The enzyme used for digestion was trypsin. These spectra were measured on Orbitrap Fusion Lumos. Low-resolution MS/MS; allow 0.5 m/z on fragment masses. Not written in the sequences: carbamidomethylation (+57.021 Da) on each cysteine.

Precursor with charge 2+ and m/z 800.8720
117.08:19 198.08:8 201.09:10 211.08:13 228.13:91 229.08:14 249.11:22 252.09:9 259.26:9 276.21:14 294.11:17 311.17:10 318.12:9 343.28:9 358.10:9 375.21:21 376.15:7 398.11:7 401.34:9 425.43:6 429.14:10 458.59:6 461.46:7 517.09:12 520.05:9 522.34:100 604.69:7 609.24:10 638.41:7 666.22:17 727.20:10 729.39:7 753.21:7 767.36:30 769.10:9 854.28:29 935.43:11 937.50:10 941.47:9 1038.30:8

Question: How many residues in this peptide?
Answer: The peptide has 15 residues.

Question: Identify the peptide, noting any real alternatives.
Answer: VQM[Oxidation]TSPSSTGSPMFK
Chance of being right: 0.99
Lower-ranked matches: n/a

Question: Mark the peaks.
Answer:
ion	m/z
b2-NH3+	211.08
b2+	228.13
y2-H2O+	276.21
y2+	294.11
b3-NH3+	358.10
b3+	375.21
b3+ M+1	376.15
y3+	425.43
y10++	520.05
y4+	522.34
y12-H2O++	604.69
y5+	609.24
y6+	666.22
b7-H2O+	729.39
y7+	767.36
y8+	854.28
b9+	935.43
y9+	941.47
y10+	1038.30

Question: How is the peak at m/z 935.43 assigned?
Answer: It is b9+ at m/z 935.43: the first 9 residues (VQMTSPSST), charge 1+.

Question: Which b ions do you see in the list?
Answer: b2, b3 and b9.